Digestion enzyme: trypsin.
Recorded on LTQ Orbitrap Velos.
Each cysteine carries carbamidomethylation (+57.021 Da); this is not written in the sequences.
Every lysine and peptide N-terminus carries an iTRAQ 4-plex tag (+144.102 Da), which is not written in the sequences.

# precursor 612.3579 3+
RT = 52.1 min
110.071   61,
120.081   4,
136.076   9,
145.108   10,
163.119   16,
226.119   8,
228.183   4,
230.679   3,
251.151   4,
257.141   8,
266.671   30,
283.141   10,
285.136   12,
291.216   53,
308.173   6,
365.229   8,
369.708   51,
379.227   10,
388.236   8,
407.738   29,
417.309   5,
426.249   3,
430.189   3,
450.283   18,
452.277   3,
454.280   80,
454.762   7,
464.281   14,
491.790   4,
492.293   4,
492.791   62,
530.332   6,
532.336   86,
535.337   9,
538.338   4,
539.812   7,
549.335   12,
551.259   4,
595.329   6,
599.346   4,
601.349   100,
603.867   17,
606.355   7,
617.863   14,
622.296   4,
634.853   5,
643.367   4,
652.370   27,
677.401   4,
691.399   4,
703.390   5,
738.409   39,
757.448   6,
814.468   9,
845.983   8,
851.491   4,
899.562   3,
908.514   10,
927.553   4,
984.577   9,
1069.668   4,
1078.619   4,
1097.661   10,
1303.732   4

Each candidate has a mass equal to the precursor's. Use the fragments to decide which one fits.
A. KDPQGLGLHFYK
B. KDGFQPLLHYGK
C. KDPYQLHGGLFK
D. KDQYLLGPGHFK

Best fit: A

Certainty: 99%
Interpreted peaks: y1 at 291.216, y2 at 454.280, y3 at 601.349, y4 at 738.409, y4(2+) at 369.708, y5 at 851.491, y5(2+) at 426.249, y6 at 908.514, y6(2+) at 454.762, y8 at 1078.619, y8(2+) at 539.812, y10 at 1303.732, y10(2+) at 652.370, b1 at 417.309, b2 at 532.336, b2(2+) at 266.671, b4 at 757.448, b4(2+) at 379.227, b5 at 814.468, b5(2+) at 407.738, b6 at 927.553, b6(2+) at 464.281, b7 at 984.577, b7(2+) at 492.791, b8 at 1097.661, b8(2+) at 549.335, b9(2+) at 617.863, b10(2+) at 691.399, y9-NH3(2+) at 595.329, a6 at 899.562, a8 at 1069.668, p-H2O(3+) at 606.355, internal-PQ at 226.119, internal-LH at 251.151, internal-HF-CO at 257.141, internal-PQG at 283.141, internal-HF at 285.136, internal-GLH at 308.173, imm. H at 110.071, imm. F at 120.081, imm. Y at 136.076, intact tag at 145.108